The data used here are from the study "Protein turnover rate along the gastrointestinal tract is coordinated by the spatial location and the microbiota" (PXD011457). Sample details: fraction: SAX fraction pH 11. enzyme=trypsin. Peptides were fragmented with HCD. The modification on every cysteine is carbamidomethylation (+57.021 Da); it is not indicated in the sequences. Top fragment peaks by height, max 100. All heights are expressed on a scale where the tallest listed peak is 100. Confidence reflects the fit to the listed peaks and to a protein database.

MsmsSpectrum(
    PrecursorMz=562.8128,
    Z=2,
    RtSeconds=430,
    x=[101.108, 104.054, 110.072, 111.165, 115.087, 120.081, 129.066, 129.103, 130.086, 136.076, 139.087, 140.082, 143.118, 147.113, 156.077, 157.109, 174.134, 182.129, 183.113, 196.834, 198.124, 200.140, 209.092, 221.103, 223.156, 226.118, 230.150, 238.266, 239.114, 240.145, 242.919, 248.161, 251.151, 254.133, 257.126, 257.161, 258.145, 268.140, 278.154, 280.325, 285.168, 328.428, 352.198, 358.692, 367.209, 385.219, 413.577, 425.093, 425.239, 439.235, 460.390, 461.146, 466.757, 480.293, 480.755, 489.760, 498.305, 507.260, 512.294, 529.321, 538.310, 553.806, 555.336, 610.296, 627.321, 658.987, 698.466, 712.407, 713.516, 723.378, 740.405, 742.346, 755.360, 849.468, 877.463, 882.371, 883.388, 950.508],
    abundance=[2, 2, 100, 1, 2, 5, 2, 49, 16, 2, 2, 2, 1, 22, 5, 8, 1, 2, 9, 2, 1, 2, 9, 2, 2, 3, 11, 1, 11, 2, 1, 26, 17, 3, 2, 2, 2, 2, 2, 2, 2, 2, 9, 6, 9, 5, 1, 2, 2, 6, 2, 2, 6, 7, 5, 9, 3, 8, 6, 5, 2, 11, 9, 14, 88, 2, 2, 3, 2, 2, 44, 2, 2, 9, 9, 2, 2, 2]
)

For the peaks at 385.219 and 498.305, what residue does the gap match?
Between the peaks lies a gap of 113.086, matching leucine or isoleucine (L/I), for which the residue mass is 113.084.

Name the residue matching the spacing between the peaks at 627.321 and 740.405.
The peaks are 113.084 apart, matching leucine or isoleucine (L/I) with residue mass 113.084.

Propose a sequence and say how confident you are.
RQVQDLHTK
ID confidence: confident, 99%

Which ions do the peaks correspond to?
* 101.108 = K immonium
* 110.072 = H immonium
* 129.103 = y1-H2O
* 130.086 = y1-NH3
* 147.113 = y1
* 221.103 = int HT-H2O
* 223.156 = int LH-CO
* 230.150 = y2-H2O
* 239.114 = int HT
* 248.161 = y2
* 251.151 = int LH
* 268.140 = b2-NH3
* 285.168 = b2
* 352.198 = int LHT
* 367.209 = b3-NH3
* 385.219 = y3
* 439.235 = b7(2+)
* 480.293 = y4-H2O
* 480.755 = b8-H2O(2+)
* 489.760 = b8(2+)
* 498.305 = y4
* 512.294 = b4
* 553.806 = prec-H2O(2+)
* 610.296 = b5-NH3
* 627.321 = b5
* 712.407 = a6
* 723.378 = b6-NH3
* 740.405 = b6
* 849.468 = a7
* 877.463 = b7
* 950.508 = y8-H2O

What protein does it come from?
Protein Hook homolog 1 (Hook1, Q8BIL5), residues 376 to 384.